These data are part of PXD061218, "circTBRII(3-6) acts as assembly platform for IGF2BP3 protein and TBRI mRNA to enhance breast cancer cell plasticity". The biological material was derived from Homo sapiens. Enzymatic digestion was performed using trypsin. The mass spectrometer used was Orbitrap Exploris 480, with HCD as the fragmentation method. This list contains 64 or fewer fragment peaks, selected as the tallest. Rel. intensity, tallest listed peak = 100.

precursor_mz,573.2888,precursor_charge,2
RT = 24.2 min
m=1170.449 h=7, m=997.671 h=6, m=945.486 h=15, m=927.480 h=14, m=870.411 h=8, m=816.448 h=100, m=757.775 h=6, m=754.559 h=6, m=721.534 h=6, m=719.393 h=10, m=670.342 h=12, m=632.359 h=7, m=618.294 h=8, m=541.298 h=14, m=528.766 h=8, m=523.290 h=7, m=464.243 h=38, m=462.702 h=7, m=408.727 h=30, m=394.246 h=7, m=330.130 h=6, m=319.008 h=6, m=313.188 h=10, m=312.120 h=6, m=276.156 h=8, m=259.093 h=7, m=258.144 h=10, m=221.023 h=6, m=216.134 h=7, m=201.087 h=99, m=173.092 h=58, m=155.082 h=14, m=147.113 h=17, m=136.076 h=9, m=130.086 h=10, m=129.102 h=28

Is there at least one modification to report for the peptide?
None.

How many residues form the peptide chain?
Residues: 10.

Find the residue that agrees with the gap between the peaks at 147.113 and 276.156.
The gap amounts to 129.043; the matching residue is glutamate (E) at residue mass 129.043.

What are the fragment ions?
y1 at 147.113 | y2 at 276.156 | y5 at 632.359 | y6 at 719.393 | y7 at 816.448 | y7^2+ at 408.727 | y8 at 945.486 | b2 at 201.087 | b3 at 330.130 | y1-18 at 129.102 | y1-17 at 130.086 | y2-18 at 258.144 | y8-18 at 927.480 | y8-18^2+ at 464.243 | y9-18^2+ at 528.766 | b3-18 at 312.120 | a2 at 173.092 | int(SK) at 216.134 | int(EE) at 259.093 | int(PSK) at 313.188 | int(PSKVE) at 541.298 | int(PSKVEE) at 670.342

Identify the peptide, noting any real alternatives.
1. AEEPSKVEEK (prob. 0.99)

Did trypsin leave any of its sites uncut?
After K6; 1 in total.

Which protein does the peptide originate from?
Myristoylated alanine-rich C-kinase substrate (MARCKS, P29966), residues 258 to 267.